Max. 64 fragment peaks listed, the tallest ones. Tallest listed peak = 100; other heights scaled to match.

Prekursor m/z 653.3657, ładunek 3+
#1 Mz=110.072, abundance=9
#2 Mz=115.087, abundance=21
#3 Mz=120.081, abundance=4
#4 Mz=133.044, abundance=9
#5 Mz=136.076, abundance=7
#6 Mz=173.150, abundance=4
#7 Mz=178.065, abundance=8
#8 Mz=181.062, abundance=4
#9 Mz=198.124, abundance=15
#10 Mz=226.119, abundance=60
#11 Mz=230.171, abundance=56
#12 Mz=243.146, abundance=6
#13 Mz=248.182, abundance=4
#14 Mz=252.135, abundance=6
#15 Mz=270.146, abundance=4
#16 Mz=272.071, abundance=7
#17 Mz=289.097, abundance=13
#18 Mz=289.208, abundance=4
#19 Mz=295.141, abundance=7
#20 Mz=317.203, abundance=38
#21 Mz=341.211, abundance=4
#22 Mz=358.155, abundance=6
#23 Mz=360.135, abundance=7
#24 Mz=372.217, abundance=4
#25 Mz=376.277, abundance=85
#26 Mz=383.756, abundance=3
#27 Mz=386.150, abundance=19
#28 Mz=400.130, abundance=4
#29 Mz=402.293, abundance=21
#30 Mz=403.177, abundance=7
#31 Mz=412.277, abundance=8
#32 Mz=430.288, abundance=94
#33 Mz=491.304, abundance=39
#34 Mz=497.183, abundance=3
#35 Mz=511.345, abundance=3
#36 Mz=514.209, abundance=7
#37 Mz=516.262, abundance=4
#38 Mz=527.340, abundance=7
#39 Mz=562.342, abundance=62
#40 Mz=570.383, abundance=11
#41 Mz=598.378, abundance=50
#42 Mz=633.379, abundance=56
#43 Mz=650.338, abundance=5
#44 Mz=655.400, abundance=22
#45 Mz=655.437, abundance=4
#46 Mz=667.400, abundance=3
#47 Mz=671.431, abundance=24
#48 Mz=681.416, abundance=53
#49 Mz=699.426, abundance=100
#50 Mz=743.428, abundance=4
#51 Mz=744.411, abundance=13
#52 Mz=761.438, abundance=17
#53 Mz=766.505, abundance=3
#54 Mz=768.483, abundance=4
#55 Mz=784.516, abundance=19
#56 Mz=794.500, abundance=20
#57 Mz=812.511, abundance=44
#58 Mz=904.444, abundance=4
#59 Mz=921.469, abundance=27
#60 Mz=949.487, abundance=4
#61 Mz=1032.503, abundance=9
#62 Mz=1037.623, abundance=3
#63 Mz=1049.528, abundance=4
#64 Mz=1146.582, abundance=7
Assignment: (+229.16)-SLPATLPQC(+57.02)QAAN(+0.98)K(+229.16)
Confidence: very high, 99%
Modified residues: a TMT 6/10/11-plex tag on the N-terminus, carbamidomethylation on C9, deamidation on N13 and a TMT 6/10/11-plex tag on K14 | Formula: C79[13C]8H146N20[15N]2O26S | Monoisotopic mass: 1957.0708 Da | Precursor error: +2.3 ppm | Matched intensity: 86% | Bond coverage: 13 of 13 | From protein: Vascular endothelial growth factor C (Vegfc, P97953) | Residues the ladder does not order: none
Peak assignments: 699.426 (b5), 430.288 (b2), 376.277 (y1), 562.342 (y3), 226.119 (internal-PQ), 230.171 (cleaved tag), 633.379 (y4), 681.416 (b5-H2O), 598.378 (b4), 812.511 (b6), 491.304 (y2), 317.203 (b1), 921.469 (y6), 671.431 (a5), 402.293 (a2), 794.500 (b6-H2O), 784.516 (a6), 386.150 (internal-PQC(+57.02)), 761.438 (y5), 198.124 (internal-PQ-CO), 289.097 (internal-QC(+57.02)), 744.411 (y5-NH3), 570.383 (a4), 133.044 (imm C(cam)), 1032.503 (y7-NH3), 412.277 (b2-H2O), 360.135 (internal-C(+57.02)QA), 514.209 (internal-PQC(+57.02)Q), 1146.582 (y8), 527.340 (b3), 252.135 (internal-PAT-H2O), 289.208 (a1), 1049.528 (y7), 270.146 (internal-PAT), 904.444 (y6-NH3), 1037.623 (b8)

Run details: Sampled organism(s): Mus musculus. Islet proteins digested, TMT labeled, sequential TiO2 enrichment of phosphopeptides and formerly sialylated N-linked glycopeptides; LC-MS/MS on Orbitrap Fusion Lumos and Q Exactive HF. Recorded for this sample: strain: C57BL/6J; material: pancreatic islets.